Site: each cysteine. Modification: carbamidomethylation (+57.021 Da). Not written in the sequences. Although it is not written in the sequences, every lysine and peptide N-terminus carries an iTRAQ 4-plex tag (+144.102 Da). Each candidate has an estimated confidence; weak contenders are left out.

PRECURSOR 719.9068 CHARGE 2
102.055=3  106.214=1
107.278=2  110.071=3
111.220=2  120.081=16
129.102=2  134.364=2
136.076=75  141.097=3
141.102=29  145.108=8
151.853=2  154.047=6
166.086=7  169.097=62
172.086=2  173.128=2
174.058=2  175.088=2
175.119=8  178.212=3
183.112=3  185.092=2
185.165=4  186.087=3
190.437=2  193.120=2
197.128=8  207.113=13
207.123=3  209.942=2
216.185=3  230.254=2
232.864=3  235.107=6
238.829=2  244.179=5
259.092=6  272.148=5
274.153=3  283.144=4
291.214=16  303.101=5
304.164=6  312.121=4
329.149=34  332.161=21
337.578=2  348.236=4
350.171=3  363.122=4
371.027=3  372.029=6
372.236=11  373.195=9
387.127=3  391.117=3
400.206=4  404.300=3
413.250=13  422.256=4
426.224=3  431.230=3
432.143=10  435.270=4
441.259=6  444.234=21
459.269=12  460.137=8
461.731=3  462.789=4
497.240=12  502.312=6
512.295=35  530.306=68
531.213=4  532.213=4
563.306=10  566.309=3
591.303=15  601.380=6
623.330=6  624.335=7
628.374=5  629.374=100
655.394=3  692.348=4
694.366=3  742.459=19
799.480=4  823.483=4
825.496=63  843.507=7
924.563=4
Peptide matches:
* VQSAVITVPAYF: 99%
Mods: only the fixed ones
Error: +0.1 ppm
Residues whose order the peaks leave open: P9-A10
Fragment ions: 120.081 [Imm-F] | 136.076 [Imm-Y] | 141.102 [internal PA-CO] | 145.108 [cleaved tag] | 166.086 [y1] | 169.097 [internal PA] | 197.128 [internal VP] | 207.113 [internal AY-CO] | 216.185 [a1] | 235.107 [internal AY] | 244.179 [b1] | 329.149 [y2] | 332.161 [internal PAY] | 372.236 [b2] | 431.230 [internal VPAY] | 441.259 [b3-H2O] | 459.269 [b3] | 497.240 [y4] | 502.312 [a4] | 512.295 [b4-H2O] | 530.306 [b4] | 601.380 [a5] | 629.374 [b5] | 742.459 [b6] | 825.496 [b7-H2O] | 843.507 [b7] | 924.563 [b8-H2O]

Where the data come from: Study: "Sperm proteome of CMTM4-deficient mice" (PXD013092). Source species: Mus musculus. The sample: material: sperm; itraq mix: Cmtm4 knockout and wild type. Protein cleavage by trypsin. Spectrometer: Q Exactive.